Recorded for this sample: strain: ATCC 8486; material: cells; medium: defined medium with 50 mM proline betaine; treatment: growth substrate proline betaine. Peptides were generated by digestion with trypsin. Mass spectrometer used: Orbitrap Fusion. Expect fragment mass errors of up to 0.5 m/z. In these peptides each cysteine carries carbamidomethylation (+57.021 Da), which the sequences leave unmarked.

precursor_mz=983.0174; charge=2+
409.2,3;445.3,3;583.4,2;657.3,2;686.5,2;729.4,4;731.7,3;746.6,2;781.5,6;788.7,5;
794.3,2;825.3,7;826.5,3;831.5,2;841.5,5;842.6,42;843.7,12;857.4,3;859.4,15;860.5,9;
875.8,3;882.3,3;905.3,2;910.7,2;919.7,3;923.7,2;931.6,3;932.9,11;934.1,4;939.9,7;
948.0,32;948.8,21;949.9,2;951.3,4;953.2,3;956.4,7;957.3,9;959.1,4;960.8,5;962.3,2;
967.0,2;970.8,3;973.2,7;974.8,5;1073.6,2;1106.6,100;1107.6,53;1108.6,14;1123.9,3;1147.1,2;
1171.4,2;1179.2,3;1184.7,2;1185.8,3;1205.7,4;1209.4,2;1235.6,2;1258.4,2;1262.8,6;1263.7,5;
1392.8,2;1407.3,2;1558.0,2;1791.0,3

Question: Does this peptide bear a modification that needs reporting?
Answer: Negative.

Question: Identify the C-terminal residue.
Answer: It is arginine (R).

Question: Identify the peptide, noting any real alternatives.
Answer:
* YLLNAQGVPPMGTTIAYR (0.99)

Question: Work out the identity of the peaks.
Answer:
409.2: y3
686.5: b6-NH3
781.5: y7
841.5: b8-H2O
842.6: b8-NH3
843.7: b8-NH3 13C
859.4: b8
860.5: b8 13C
1106.6: y10
1107.6: y10 13C
1184.7: b11
1205.7: y11
1262.8: y12
1263.7: y12 13C
1558.0: y15-H2O
1791.0: b17

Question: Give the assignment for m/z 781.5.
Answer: Identity of m/z 781.5: y7 - the last 7 residues (GTTIAYR), charge 1+.

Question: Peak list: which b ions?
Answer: b8, b11 and b17.

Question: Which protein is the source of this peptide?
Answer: DUF3786 domain-containing protein (B2M23_08380, A0AAC9QTW6), residues 88 to 105 (other genes whose proteins hold it: 1).